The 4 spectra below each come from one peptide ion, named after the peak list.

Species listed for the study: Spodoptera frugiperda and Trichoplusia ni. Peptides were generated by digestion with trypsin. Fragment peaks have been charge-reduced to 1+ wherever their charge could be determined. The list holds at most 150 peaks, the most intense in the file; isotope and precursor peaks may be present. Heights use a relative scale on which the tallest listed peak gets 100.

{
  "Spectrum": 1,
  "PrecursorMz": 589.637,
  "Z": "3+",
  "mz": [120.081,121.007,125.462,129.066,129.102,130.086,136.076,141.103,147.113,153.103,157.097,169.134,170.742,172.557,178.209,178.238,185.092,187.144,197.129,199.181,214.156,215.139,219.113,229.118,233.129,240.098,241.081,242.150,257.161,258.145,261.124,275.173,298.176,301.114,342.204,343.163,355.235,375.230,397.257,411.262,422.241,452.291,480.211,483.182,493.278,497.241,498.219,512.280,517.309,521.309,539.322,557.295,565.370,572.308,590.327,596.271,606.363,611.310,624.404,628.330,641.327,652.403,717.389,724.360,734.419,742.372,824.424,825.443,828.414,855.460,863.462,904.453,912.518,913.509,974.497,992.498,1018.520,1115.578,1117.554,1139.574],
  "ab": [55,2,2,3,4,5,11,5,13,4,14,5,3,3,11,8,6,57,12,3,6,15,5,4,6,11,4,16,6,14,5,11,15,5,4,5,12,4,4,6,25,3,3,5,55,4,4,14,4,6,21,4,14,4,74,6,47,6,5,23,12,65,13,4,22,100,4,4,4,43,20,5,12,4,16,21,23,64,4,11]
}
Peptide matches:
1) TLLDNAFEEQIAFQK: 0.99
Bonds covered: 11 of 14; Residues the ladder does not order: T1-L2, L3-N5
Matched peaks:
- 147.11: y1
- 275.17: y2
- 422.24: y3
- 493.28: y4
- 606.36: y5
- 734.42: y6
- 863.46: y7
- 992.50: y8
- 1139.57: y9
- 215.14: b2
- 557.30: b5
- 628.33: b6
- 129.10: y1-H2O
- 130.09: y1-NH3
- 257.16: y2-H2O
- 258.15: y2-NH3
- 717.39: y6-NH3
- 974.50: y8-H2O
- 824.42: y14-H2O²⁺
- 197.13: b2-H2O
- 611.31: b6-NH3
- 187.14: a2
- 214.16: int QI-CO
- 219.11: int AF
- 229.12: int LD
- 242.15: int QI
- 301.11: int DNA
- 342.20: int LLD
- 343.16: int LDN
- 120.08: F immonium

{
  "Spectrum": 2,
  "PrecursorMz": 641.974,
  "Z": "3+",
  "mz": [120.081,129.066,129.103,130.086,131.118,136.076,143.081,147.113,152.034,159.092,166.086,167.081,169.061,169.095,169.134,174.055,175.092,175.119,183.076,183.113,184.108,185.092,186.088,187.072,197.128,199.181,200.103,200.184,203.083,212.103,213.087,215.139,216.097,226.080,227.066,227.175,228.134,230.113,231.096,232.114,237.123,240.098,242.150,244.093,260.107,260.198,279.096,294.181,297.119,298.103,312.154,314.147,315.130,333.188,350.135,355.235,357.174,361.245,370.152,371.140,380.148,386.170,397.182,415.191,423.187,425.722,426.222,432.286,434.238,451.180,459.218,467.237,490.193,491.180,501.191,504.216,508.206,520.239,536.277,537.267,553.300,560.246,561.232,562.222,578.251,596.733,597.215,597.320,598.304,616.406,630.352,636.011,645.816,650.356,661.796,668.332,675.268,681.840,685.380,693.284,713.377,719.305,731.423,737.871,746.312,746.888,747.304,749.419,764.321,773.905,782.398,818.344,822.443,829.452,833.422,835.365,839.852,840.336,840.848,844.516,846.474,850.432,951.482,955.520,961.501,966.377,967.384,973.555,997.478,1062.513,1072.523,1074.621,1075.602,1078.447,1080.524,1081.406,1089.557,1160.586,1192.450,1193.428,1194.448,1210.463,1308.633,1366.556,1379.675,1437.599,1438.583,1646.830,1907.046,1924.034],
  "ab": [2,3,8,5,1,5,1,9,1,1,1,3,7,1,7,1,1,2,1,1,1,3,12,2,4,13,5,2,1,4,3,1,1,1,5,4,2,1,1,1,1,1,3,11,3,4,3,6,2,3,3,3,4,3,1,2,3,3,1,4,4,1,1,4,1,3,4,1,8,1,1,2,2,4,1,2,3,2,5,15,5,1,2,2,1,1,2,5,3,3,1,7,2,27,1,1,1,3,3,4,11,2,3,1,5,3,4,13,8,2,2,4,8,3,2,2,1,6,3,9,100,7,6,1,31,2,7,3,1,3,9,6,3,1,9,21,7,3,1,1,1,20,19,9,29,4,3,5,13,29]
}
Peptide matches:
1) GQQTYDAAQDPVLNEFK: 0.99
Bonds covered: 14 of 16; Residues the ladder does not order: G1-Q2, N14-E15
Matched peaks:
- 147.11: y1
- 294.18: y2
- 537.27: y4
- 650.36: y5
- 749.42: y6
- 846.47: y7
- 961.50: y8
- 1089.56: y9
- 1160.59: y10
- 186.09: b2
- 314.15: b3
- 415.19: b4
- 578.25: b5
- 693.28: b6
- 764.32: b7
- 835.37: b8
- 1078.45: b10
- 129.10: y1-H2O
- 130.09: y1-NH3
- 520.24: y4-NH3
- 829.45: y7-NH3
- 1072.52: y9-NH3
- 536.28: y9-H2O²⁺
- 169.06: b2-NH3
- 297.12: b3-NH3
- 397.18: b4-H2O
- 560.25: b5-H2O
- 561.23: b5-NH3
- 675.27: b6-H2O
- 746.31: b7-H2O
- 143.08: int AA
- 169.13: int PV-CO
- 185.09: int DP-CO
- 187.07: int DA
- 197.13: int PV
- 200.10: int AQ
- 212.10: int QT-H2O
- 213.09: int DP
- 216.10: int QD-CO
- 228.13: int LN
- 230.11: int QT
- 244.09: int QD
- 279.10: int YD
- 312.15: int DPV
- 315.13: int AQD
- 350.14: int YDA
- 380.15: int TYD
- 386.17: int DAAQ
- 451.18: int TYDA
- 508.21: int QTYD
- 553.30: int PVLNE
- 120.08: F immonium
- 136.08: Y immonium

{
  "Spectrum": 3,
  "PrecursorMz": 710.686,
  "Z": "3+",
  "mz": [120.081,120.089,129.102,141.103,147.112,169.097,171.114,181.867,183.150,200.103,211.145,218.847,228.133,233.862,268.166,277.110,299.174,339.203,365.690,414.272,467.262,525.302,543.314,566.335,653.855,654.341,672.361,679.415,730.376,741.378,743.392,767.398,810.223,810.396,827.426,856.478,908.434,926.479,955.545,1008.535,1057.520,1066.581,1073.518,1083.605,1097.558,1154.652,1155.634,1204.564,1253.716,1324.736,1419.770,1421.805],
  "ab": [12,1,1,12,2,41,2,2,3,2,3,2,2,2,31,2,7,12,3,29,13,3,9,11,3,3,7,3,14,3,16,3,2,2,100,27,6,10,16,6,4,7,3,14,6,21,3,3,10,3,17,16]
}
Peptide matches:
1) IPDETPVSSFMVPPETVER: 0.90
Bonds covered: 5 of 18; Residues the ladder does not order: I1-P2, D3-F10, P14-R19
Matched peaks:
- 730.38: y6
- 365.69: y6²⁺
- 827.43: y7
- 211.15: b2
- 1073.52: b10
- 1204.56: b11
- 810.40: y7-NH3
- 908.43: b9-H2O
- 183.15: a2
- 120.08: F immonium

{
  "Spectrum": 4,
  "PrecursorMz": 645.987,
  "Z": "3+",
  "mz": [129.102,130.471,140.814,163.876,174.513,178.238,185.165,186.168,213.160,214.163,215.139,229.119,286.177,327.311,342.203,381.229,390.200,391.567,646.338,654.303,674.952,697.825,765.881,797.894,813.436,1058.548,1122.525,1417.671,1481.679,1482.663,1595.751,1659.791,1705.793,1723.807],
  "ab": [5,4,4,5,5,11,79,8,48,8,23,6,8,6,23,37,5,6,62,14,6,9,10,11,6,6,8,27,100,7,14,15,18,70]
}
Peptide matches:
1) LVEISSGQM[+15.9949]YSTDKPHK: 0.90
Bonds covered: 7 of 16; Residues the ladder does not order: L1-V2, G7-Q8, M9-K14, P15-K17
Matched peaks:
- 381.23: y3
- 1122.53: y9
- 654.30: y11²⁺
- 697.83: y12²⁺
- 1481.68: y13
- 797.89: y14²⁺
- 1723.81: y15
- 213.16: b2
- 342.20: b3
- 129.10: y1-H2O
- 1417.67: y13-CH4SO
- 765.88: y14-CH4SO²⁺
- 1705.79: y15-H2O
- 185.17: a2
- 229.12: int VE
- 186.17: a2 iso1
- 214.16: b2 iso1